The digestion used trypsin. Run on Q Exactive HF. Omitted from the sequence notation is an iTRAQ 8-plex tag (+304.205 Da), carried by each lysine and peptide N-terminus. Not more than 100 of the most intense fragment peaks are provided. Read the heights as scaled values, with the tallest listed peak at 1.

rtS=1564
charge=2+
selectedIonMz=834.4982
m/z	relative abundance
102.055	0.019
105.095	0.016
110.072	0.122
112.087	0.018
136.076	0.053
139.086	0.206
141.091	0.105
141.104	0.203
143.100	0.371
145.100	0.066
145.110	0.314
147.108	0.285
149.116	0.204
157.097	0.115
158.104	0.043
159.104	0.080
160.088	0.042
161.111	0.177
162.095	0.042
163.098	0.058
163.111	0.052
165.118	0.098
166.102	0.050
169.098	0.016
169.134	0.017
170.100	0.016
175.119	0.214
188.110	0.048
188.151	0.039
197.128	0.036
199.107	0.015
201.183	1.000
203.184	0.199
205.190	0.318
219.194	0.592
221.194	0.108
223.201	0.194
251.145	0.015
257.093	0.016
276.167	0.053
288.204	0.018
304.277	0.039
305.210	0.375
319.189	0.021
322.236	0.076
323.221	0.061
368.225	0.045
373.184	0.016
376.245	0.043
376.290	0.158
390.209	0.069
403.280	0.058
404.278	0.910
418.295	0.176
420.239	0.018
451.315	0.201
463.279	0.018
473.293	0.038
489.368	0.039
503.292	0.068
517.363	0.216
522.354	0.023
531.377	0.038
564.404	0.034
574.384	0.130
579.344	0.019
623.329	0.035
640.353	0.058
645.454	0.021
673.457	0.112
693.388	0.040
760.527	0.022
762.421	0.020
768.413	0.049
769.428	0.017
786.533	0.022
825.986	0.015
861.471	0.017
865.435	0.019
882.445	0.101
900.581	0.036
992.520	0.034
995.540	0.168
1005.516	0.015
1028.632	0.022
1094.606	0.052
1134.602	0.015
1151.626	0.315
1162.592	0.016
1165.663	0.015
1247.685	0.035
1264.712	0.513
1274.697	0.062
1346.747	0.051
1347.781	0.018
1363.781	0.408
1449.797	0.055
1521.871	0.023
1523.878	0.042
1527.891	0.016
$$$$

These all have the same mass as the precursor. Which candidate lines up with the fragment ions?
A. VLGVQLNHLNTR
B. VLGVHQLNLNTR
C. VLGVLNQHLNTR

The answer is C, VLGVLNQHLNTR. Match counts for b and y ions: 14 for A, 12 for B and 18 for C.

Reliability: very strong, 99%
Assignments: imm H 110.072, imm R-NH3 112.087, y1 175.119, y2 276.167, whole tag 305.210, y3-NH3 373.184, a1 376.290, y3 390.209, b1 404.278, a2 489.368, y4 503.292, b2 517.363, b3 574.384, y5-NH3 623.329, y5 640.353, b4 673.457, y6 768.413, b5 786.533, precursor-NH3^2 825.986, y7-NH3 865.435, y7 882.445, b6 900.581, y8 995.540, b7 1028.632, y9 1094.606, y10-NH3 1134.602, y10 1151.626, y11-NH3 1247.685, y11 1264.712